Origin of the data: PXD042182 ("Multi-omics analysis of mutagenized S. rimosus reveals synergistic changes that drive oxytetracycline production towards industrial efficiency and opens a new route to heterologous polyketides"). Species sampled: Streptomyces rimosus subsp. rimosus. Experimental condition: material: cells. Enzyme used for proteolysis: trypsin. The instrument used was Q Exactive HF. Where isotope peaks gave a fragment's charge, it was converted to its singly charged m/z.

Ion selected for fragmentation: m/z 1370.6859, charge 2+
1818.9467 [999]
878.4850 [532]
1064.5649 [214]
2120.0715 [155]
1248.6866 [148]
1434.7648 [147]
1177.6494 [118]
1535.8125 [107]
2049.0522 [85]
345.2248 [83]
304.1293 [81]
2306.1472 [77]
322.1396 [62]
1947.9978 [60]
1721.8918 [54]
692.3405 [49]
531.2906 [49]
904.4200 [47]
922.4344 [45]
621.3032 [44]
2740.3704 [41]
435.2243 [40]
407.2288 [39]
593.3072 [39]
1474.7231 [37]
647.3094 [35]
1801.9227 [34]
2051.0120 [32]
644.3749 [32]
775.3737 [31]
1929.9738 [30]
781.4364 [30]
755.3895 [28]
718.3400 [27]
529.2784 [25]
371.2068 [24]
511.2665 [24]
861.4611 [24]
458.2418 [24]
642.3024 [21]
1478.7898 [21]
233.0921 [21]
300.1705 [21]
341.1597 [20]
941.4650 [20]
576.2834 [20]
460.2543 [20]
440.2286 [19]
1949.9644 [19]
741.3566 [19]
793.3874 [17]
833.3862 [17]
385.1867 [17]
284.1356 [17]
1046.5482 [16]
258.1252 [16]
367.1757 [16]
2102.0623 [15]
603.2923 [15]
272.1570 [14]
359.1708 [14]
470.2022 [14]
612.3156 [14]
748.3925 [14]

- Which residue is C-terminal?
  Arginine, i.e. R.

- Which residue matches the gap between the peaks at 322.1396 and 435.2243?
  A difference of 113.0847 is observed; it matches leucine or isoleucine (L/I), residue mass 113.0841.

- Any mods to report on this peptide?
  No.

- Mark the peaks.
  345.2248 [y3]; 460.2543 [y4]; 531.2906 [y5]; 644.3749 [y6]; 781.4364 [y7]; 878.4850 [y8]; 1064.5649 [y9]; 1177.6494 [y10]; 1248.6866 [y11]; 1434.7648 [y12]; 1535.8125 [y13]; 1721.8918 [y14]; 1818.9467 [y15]; 1947.9978 [y16]; 2049.0522 [y17]; 2120.0715 [y18]; 2306.1472 [y19]; 322.1396 [b3]; 435.2243 [b4]; 621.3032 [b5]; 692.3405 [b6]; 793.3874 [b7]; 922.4344 [b8]; 1046.5482 [y9-H2O]; 1801.9227 [y15-NH3]; 1929.9738 [y16-H2O]; 2102.0623 [y18-H2O]; 233.0921 [b2-H2O]; 304.1293 [b3-H2O]; 603.2923 [b5-H2O]; 775.3737 [b7-H2O]; 904.4200 [b8-H2O]; 407.2288 [a4]; 593.3072 [a5]; 2740.3704 [precursor]; 258.1252 [internal WA]; 300.1705 [internal LW]; 341.1597 [internal WAT-H2O]; 359.1708 [internal WAT]; 367.1757 [internal PWT-H2O]; 371.2068 [internal ALW]; 385.1867 [internal PWT]; 458.2418 [internal SALW]; 642.3024 [internal PWTWA]; 755.3895 [internal PWTWAL]

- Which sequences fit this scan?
  YSALWATEPWTWALWPHLADAVR [near certain, 99%]

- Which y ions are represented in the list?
  y3, y4, y5, y6, y7, y8, y9, y10, y11, y12, y13, y14, y15, y16, y17, y18 and y19.

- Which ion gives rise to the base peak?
  m/z 1818.9467, ion y15, the last 15 residues (PWTWALWPHLADAVR), charge 1+.

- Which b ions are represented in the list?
  b3, b4, b5, b6, b7 and b8.